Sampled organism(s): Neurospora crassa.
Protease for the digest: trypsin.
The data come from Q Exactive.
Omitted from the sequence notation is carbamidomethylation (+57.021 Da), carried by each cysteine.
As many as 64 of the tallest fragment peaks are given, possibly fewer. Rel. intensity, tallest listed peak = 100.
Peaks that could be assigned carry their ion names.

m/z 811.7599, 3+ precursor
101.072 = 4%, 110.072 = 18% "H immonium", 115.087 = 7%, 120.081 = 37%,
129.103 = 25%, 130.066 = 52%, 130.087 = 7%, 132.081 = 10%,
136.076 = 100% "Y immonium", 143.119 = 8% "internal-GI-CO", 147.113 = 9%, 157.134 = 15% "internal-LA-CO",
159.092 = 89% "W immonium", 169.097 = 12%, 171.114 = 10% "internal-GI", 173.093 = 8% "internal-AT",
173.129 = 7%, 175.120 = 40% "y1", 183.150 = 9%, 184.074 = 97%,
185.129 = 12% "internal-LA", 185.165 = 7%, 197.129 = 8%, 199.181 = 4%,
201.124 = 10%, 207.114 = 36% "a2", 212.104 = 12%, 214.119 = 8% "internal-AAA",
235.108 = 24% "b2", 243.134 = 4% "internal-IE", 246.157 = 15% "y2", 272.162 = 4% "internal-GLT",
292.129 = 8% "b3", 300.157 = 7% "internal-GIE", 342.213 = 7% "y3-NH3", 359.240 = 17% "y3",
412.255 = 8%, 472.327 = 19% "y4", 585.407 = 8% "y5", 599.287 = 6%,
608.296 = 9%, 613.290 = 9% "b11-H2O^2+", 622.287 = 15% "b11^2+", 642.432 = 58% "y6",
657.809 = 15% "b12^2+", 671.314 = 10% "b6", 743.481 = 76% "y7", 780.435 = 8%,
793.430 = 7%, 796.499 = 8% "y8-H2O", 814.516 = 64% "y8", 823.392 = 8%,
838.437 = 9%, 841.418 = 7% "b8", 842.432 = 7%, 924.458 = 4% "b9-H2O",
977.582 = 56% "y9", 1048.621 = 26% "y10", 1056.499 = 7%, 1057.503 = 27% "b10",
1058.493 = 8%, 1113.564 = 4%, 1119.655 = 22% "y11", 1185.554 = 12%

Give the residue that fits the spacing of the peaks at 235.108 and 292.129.
Difference 57.021, in line with glycine (G) (residue mass 57.021).

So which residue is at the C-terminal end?
Arginine (R).

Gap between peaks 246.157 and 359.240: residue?
The match is leucine or isoleucine (L/I): gap 113.083, residue mass 113.084.

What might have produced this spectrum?
AYGIEHGLTN[+0.9840]WAAAYATGLLLAR
Match probability: 98%

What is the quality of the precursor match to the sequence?
The calculated value is m/z 811.7569, and the resulting error is +3.7 ppm.

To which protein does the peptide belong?
Large ribosomal subunit protein uL18 (rpl-5, O59953), residues 85 to 107.

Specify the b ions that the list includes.
b2, b3, b6, b8, b10, b11 and b12.